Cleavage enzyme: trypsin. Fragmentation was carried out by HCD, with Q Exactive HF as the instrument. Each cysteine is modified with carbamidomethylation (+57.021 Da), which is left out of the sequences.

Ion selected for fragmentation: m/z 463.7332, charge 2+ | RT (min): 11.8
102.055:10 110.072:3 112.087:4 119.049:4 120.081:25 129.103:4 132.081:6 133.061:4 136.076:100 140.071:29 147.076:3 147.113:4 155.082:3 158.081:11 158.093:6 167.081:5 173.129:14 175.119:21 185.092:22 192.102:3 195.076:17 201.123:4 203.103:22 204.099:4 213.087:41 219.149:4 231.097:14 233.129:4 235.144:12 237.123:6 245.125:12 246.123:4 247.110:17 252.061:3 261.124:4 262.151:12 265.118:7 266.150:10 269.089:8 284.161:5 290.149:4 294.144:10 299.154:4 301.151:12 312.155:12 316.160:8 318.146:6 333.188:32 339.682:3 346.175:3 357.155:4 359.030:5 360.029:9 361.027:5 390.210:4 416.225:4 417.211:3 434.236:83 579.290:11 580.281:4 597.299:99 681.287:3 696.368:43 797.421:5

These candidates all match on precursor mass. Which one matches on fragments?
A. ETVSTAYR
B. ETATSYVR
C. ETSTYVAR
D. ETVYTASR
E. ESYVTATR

Pick D, ETVYTASR.

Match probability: 99%
Peaks accounted for: a1 at 102.06, immonium R-NH3 at 112.09, immonium Y at 136.08, y1-NH3 at 158.09, TV-CO internal at 173.13, y1 at 175.12, TV internal at 201.12, a2 at 203.10, b2-H2O at 213.09, b2 at 231.10, YT-CO internal at 237.12, y2-NH3 at 245.13, YT-H2O internal at 247.11, y2 at 262.15, YT internal at 265.12, y5-H2O 2+ at 290.15, y5 2+ at 299.15, b3-H2O at 312.16, y3-NH3 at 316.16, y3 at 333.19, y6-H2O 2+ at 339.68, y7-H2O 2+ at 390.21, y4-H2O at 416.23, y4-NH3 at 417.21, y4 at 434.24, y5-H2O at 579.29, y5 at 597.30, y6 at 696.37, y7 at 797.42